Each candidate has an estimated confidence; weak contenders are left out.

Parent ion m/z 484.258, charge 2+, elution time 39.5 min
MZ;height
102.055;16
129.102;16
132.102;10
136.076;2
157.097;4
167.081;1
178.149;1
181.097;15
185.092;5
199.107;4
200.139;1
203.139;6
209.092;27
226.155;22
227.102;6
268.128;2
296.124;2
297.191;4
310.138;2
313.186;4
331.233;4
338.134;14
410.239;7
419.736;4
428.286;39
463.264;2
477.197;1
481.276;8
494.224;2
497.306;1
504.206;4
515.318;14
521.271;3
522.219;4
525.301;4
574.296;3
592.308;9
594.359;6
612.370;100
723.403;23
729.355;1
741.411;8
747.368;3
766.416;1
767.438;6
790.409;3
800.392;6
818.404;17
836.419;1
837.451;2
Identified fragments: 612.370 (y6); 428.286 (y4); 209.092 (b2-H2O); 723.403 (y7-H2O); 226.155 (int(PK)); 818.404 (b8-H2O); 102.055 (a1); 338.134 (b3-H2O); 515.318 (y5); 132.102 (y1); 741.411 (y7); 481.276 (int(PSPKA)); 410.239 (int(PSPK)); 594.359 (y6-H2O); 203.139 (y2); 227.102 (b2); 185.092 (int(PS)); 157.097 (int(PS-CO)); 331.233 (y3); 313.186 (int(SPK)); 199.107 (a2); 419.736 (y8++); 297.191 (int(PKA)); 522.219 (b5-H2O); 747.368 (b7-H2O); 497.306 (y5-H2O); 200.139 (int(KA)); 836.419 (b8); 167.081 (int(PS-H2O))
Matches:
- EPEPSPKAL, 99%
Modified residues: none
Formula: C43H70N10O15
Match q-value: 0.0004
Protein: Protein ABHD8 (ABHD8, Q96I13)
Observed mass: 966.501 Da
Order taken from the database: none

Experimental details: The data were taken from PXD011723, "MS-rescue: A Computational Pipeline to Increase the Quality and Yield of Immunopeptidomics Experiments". The sample originates from Homo sapiens. Prep note: protease digestion skipped. Instrument = Orbitrap Fusion Lumos.